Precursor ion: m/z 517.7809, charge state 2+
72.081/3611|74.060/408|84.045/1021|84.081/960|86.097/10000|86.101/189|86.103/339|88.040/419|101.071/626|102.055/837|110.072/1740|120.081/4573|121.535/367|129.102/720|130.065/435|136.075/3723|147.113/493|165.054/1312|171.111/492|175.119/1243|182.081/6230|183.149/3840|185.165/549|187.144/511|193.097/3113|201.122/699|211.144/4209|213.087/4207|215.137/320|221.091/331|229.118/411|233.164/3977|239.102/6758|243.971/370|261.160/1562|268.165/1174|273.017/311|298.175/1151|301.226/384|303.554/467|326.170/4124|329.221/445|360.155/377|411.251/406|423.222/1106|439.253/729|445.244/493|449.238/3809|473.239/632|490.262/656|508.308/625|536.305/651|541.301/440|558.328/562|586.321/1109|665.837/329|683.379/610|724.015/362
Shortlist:
  LFPDIPIGY, secure, 99%
Theoretical neutral mass: 1033.5484 Da; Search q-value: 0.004; Source protein: N-acetylneuraminate-9-phosphate synthase (NANS, Q1RMX7); Residues: 206-214; Protein's organism: Bos taurus; Peptide ends: one end was not made by the enzyme
Ions assigned: Imm-L/I 86.097, Imm-D 88.040, Imm-F 120.081, Imm-Y 136.075, IG internal 171.111, y1 182.081, IP-CO internal 183.149, DI-CO internal 201.122, IP internal 211.144, PD internal 213.087, y2-H2O 221.091, DI internal 229.118, a2 233.164, y2 239.102, b2 261.160, PIG internal 268.165, PDI internal 326.170, FPD internal 360.155, PDIP internal 423.222, DIPI internal 439.253, a4 445.244, y4 449.238, b4 473.239, PDIPI internal 536.305, a5 558.328, b5 586.321, b6 683.379

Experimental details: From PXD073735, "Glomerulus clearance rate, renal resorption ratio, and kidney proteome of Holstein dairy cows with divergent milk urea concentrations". Source organism: Bos taurus. Experimental condition: strain: German Holstein; material: kidney cortex and medulla; medium: total mixed ration, 15% crude protein. Digest: trypsin. The mass spectrometer was Q Exactive HF.